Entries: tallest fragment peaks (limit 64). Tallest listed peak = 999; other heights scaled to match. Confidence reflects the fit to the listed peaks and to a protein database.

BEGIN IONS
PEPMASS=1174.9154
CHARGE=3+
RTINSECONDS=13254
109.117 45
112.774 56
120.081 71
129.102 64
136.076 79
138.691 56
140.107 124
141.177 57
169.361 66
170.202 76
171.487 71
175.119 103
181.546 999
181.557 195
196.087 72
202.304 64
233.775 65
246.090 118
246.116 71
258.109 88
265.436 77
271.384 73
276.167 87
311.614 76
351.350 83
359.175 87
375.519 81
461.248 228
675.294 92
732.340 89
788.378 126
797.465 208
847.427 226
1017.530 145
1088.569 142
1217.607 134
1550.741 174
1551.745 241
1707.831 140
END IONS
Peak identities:
120.081: immonium F
175.119: y1
246.090: b2
258.109: EAG internal
276.167: y2
359.175: b3
461.248: y4
847.427: y7
1017.530: y9
1088.569: y10
1217.607: y11
1550.741: y14
1551.745: b31-NH3^2
Possible sequences:
#1 NMITGTSQADC[Carbamidomethyl]AVLIVAAGVGEFEAGISK[Carbamidomethyl]NGQTR	0.35

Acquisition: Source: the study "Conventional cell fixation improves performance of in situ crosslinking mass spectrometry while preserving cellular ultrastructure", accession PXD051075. Species listed for the study: Escherichia coli and Homo sapiens. Sample details: strain: A549; material: cells; treatment: no fixation; dose: 1 mM labeling reagent; time: 30 min labeling; medium: Ham's F-12K with 10% FBS. enzyme=trypsin. Instrument used: Orbitrap Eclipse. Fragmentation used: HCD.